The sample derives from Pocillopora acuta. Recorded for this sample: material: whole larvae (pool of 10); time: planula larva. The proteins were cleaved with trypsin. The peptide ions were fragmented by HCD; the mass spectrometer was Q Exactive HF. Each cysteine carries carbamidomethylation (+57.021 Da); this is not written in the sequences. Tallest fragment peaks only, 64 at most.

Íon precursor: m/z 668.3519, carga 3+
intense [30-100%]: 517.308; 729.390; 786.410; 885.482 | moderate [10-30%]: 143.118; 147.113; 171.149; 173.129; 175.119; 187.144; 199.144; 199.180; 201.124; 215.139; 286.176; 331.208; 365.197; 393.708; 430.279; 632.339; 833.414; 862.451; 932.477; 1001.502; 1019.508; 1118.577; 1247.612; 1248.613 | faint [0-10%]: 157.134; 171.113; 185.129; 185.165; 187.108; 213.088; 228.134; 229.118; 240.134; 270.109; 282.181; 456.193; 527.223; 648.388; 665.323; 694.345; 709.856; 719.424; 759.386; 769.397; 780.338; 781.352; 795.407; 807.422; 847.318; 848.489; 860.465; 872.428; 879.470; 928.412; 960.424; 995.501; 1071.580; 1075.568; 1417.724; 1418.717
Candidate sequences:
#1 IDM[+15.9949]TDKLVSVVGPDSVVGR, 0.99
Precursor error: -3.3 ppm
Intensity explained: 58%
Bonds covered: 12 of 18
Observed mass: 2002.034 Da
Order not shown by the fragments: I1-D2, M3-L7, V17-G18
Fragment assignments:
m/z 171.149: int(VV-CO)
m/z 175.119: y1
m/z 187.108: int(VS)
m/z 199.144: int(VV)
m/z 201.124: a2
m/z 213.088: int(PD)
m/z 229.118: b2
m/z 270.109: int(GPD)
m/z 286.176: int(VSV)
m/z 331.208: y3
m/z 365.197: y7²⁺
m/z 393.708: y8²⁺
m/z 430.279: y4
m/z 517.308: y5
m/z 632.339: y6
m/z 729.390: y7
m/z 786.410: y8
m/z 833.414: b7
m/z 879.470: y17-NH3²⁺
m/z 885.482: y9
m/z 932.477: b8
m/z 1001.502: b9-H2O
m/z 1019.508: b9
m/z 1071.580: y11
m/z 1118.577: b10